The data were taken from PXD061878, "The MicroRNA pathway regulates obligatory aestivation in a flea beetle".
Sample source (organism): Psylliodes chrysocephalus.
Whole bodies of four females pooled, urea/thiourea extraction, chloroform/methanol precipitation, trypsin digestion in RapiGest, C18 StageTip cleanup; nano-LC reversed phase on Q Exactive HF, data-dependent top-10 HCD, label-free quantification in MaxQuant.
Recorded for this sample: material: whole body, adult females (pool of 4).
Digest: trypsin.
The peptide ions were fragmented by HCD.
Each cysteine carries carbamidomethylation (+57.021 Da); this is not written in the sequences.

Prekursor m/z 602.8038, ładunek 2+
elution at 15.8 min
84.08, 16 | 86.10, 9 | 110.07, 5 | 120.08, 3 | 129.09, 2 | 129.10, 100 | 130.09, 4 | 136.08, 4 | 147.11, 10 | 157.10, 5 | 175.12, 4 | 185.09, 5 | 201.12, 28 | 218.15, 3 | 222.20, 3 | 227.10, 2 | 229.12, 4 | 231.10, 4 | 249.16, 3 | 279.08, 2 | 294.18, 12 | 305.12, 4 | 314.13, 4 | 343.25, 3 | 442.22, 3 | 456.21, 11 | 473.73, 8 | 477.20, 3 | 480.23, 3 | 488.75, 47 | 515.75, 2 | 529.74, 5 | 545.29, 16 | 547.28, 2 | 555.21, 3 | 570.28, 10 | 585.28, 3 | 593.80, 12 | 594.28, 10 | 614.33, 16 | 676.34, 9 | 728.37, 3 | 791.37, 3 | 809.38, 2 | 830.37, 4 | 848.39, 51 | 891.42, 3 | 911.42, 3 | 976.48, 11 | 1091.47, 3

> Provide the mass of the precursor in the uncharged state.
(m/z − 1.00728) × 2 = 1203.593 Da.

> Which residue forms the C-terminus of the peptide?
Lysine [K].

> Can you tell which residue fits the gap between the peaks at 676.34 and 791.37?
A residue mass of 115.03, that of aspartate (D), matches the observed gap of 115.03.

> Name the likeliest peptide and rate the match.
DLKGDTSGHFK, very high

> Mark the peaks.
imm. K-NH3 at 84.08, imm. L/I at 86.10, imm. H at 110.07, imm. F at 120.08, y_1-H2O+ at 129.10, y_1-NH3+ at 130.09, y_1+ at 147.11, a_2+ at 201.12, b_2+ at 229.12, y_2+ at 294.18, b_9++ at 456.21, y_9-NH3++ at 480.23, y_9++ at 488.75, b_10++ at 529.74, y_10++ at 545.29, prec-H2O++ at 593.80, prec-NH3++ at 594.28, y_6+ at 676.34, y_7+ at 791.37, y_8-H2O+ at 830.37, y_8+ at 848.39, b_9+ at 911.42, y_9+ at 976.48

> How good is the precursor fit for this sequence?
By calculation the m/z is 602.8015, which means an error of +3.9 ppm.

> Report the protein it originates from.
Annexin (PSYICH_LOCUS8750, A0A9P0GAD9), residues 146 to 156.

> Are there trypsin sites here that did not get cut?
The number of missed sites is 1: after K3.